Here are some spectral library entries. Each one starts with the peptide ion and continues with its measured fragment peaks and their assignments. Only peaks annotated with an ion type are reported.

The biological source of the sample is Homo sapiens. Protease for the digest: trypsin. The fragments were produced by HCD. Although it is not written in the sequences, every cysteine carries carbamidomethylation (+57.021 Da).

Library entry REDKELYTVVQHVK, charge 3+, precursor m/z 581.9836
110.071 41 imm H
129.102 46 y1-H2O+
130.086 21 y1-NH3+
136.075 100 imm Y
147.113 34 y1+
237.134 19 int. HV
320.655 18 b5-H2O++
329.660 20 b5++
365.192 29 int. VQH
383.239 32 y3+
386.202 24 b6++
401.177 34 b3+
464.260 15 int. VVQH
511.297 21 y4+
529.272 22 b4+
558.787 17 b9-H2O++
610.366 39 y5+
658.314 47 b5+
709.435 40 y6+
743.400 16 a6+
771.398 26 b6+
810.481 59 y7+
973.545 19 y8+
Posterior probability: 99%